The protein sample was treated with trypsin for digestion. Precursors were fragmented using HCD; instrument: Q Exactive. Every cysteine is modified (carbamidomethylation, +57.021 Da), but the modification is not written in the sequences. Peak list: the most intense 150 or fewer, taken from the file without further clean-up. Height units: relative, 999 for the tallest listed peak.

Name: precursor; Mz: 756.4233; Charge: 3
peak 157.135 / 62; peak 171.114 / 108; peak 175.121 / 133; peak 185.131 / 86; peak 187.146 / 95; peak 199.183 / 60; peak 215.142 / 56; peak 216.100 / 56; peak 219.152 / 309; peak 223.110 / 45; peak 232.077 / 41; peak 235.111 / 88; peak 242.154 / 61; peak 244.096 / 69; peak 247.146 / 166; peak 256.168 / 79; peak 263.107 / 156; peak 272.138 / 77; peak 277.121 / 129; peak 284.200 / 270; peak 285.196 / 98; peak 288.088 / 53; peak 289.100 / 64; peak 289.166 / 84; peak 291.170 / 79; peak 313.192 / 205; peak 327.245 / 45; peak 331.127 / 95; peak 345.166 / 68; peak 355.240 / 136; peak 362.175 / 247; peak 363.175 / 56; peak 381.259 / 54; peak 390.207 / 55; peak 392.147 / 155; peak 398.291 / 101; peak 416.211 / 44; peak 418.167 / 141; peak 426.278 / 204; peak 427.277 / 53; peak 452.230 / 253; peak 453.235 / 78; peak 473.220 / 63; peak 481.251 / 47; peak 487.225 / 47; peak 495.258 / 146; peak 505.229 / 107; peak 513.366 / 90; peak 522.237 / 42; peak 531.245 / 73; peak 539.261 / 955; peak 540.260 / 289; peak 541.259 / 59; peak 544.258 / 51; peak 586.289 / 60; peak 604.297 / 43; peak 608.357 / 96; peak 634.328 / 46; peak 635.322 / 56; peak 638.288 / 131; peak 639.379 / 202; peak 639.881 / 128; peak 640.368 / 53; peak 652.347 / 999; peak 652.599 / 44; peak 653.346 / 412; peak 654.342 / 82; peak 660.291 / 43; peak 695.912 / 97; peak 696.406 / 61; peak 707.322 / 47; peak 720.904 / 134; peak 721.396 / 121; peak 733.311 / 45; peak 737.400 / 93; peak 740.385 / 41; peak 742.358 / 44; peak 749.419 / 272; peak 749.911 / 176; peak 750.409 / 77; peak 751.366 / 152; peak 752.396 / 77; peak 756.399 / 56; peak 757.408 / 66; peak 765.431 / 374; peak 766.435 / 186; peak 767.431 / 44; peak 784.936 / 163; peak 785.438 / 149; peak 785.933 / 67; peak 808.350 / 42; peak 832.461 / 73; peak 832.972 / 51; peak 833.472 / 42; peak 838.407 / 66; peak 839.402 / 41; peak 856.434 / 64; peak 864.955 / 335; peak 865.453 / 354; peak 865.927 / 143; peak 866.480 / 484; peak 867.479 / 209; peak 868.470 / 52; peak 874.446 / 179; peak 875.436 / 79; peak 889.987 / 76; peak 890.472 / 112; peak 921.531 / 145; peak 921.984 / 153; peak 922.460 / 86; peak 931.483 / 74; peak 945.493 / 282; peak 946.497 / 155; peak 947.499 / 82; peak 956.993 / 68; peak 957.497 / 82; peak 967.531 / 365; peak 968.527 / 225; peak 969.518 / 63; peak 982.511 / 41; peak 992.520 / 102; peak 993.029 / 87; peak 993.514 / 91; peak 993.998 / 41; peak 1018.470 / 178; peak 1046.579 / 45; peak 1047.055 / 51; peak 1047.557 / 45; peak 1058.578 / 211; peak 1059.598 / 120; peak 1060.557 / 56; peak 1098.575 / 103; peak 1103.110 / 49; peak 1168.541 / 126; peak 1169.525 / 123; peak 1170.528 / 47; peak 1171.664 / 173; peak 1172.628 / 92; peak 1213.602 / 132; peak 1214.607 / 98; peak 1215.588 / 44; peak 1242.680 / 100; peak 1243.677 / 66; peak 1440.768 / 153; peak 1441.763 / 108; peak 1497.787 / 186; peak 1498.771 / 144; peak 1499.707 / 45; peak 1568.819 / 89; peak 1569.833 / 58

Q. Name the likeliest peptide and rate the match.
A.
* GLIAAICAGPTALLAHEIGFGSK, probability 99%

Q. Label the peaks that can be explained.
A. 171.114 is b2; 256.168 is IAA internal; 284.200 is b3; 289.100 is CAG internal; 291.170 is y3; 327.245 is a4; 345.166 is AIC internal; 355.240 is b4; 426.278 is b5; 495.258 is y5; 608.357 is y6; 720.904 is y14^2+; 737.400 is y7; 749.419 is y15^2+; 784.936 is y16^2+; 785.438 is y16^2+ iso1; 785.933 is y16^2+ iso2; 856.434 is y8-18; 864.955 is y17^2+; 865.453 is y17^2+ iso1; 874.446 is y8; 945.493 is y9; 946.497 is y9 iso1; 947.499 is y9 iso2; 956.993 is y19^2+; 957.497 is y19^2+ iso1; 992.520 is y20^2+; 993.029 is y20^2+ iso1; 1058.578 is y10; 1171.664 is y11; 1242.680 is y12; 1243.677 is y12 iso1; 1440.768 is y14; 1441.763 is y14 iso1; 1497.787 is y15; 1568.819 is y16; 1569.833 is y16 iso1
Probable second peptide in the scan: VFDFELSSQDMTTLLSYNR, 3+, precursor 756.04. Ions: 175.121 is y1; 247.146 is b2; 289.166 is y2; 362.175 is b3; 452.230 is y3; 539.261 is y4; 638.288 is b5; 652.347 is y5; 765.431 is y6; 838.407 is b7; 866.480 is y7; 967.531 is y8; 1098.575 is y9; 1213.602 is y10